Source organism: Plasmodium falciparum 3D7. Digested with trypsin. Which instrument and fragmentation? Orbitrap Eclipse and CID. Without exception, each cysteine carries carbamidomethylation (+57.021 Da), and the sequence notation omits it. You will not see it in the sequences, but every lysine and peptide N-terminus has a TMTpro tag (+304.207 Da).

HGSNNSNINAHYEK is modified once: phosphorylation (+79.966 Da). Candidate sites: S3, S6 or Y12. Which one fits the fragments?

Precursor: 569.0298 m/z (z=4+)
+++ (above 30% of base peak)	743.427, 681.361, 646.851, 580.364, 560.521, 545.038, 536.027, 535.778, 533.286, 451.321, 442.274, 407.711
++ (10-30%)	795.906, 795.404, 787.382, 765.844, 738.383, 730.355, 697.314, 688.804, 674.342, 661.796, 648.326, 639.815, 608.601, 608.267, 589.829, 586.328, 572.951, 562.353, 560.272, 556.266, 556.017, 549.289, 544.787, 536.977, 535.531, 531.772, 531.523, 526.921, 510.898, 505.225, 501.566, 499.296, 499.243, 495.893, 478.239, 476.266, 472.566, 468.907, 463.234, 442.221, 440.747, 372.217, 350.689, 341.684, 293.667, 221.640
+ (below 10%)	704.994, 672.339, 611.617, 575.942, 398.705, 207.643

The site is S6: HGSNNS[Phospho]NINAHYEK. Checked against b4(2+) at 350.689, b5(2+) at 407.711 and y9(2+) at 730.355: S6 fits, no fit for S3. Putting the modification on S6 matches y6(2+) at 533.286, y8(2+) at 646.851 and y3 at 743.427; putting it on Y12 does not.

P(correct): 99%
Labelled peaks:
  221.64 b1(2+)
  293.67 b3(2+)
  341.68 b4-H2O(2+)
  350.69 b4(2+)
  372.22 y3(2+)
  398.71 b5-H2O(2+)
  407.71 b5(2+)
  440.75 y4(2+)
  442.22 b6-H3PO4(2+)
  442.27 b1
  451.32 y1
  476.27 y5(2+)
  499.24 b7-H3PO4(2+)
  499.30 b2
  510.90 b11(3+)
  533.29 y6(2+)
  562.35 y2-H2O
  580.36 y2
  586.33 b3
  589.83 y7(2+)
  608.27 b13(3+)
  608.60 b13(3+) 13C
  646.85 y8(2+)
  648.33 b10-H3PO4(2+)
  661.80 b9(2+)
  681.36 y9-H3PO4(2+)
  688.80 b10-NH3(2+)
  697.31 b10(2+)
  730.36 y9(2+)
  738.38 y10-H3PO4(2+)
  743.43 y3
  765.84 b11(2+)
  795.40 y11-H3PO4(2+)
  795.91 y11-H3PO4(2+) 13C